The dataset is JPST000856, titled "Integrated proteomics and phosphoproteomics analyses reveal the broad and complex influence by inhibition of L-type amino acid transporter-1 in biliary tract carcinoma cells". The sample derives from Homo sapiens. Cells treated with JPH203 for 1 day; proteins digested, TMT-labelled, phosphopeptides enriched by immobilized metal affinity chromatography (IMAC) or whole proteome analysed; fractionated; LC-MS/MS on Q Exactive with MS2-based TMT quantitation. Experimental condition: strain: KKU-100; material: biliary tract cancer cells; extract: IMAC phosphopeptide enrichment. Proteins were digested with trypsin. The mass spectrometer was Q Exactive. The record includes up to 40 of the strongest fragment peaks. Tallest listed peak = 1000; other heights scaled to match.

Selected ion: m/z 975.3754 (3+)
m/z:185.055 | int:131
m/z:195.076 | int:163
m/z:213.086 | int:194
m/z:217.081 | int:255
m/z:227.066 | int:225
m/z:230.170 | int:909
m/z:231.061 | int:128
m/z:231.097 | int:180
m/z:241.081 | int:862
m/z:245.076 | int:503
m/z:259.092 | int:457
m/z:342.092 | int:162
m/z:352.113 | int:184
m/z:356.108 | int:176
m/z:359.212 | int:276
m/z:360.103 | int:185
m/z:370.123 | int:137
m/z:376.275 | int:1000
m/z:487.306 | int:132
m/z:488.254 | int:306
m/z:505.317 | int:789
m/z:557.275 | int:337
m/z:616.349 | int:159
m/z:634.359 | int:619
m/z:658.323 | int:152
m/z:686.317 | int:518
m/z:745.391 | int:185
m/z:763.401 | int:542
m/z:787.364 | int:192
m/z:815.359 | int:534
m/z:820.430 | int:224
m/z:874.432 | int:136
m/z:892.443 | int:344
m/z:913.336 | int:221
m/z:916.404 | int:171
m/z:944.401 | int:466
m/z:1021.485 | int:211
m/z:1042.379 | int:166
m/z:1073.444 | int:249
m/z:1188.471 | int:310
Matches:
- (+229.16)-EES(+79.97)EEEEDEDDEEEEEEEK(+229.16) (99%)
Modifications: a TMT 6/10/11-plex tag on the N-terminus, phosphorylation on S3 and a TMT 6/10/11-plex tag on K19; Precursor mass error: -0.9 ppm; Intensity explained: 87%; Backbone bonds with an ion: 10 of 18; From protein: Protein DEK (DEK, P35659); Protein's organism: Homo sapiens; Measured neutral mass: 2923.104 Da; Residues the ladder does not order: S3-E5, E7-E13
Assignments: 376.275 is y1, 230.170 is tag ion, 241.081 is int. EE-H2O, 505.317 is y2, 634.359 is y3, 763.401 is y4, 815.359 is b5-H3PO4, 686.317 is b4-H3PO4, 245.076 is int. ED, 944.401 is b6-H3PO4, 259.092 is int. EE, 892.443 is y5, 557.275 is b3-H3PO4, 1188.471 is b8-H3PO4, 488.254 is b2, 359.212 is b1, 217.081 is int. ED-CO, 1073.444 is b7-H3PO4, 227.066 is int. ED-H2O, 913.336 is b5, 1021.485 is y6, 745.391 is y4-H2O, 360.103 is int. DED, 231.097 is int. EE-CO, 1042.379 is b6, 342.092 is int. DED-H2O, 616.349 is y3-H2O, 874.432 is y5-H2O, 487.306 is y2-H2O, 231.061 is int. DD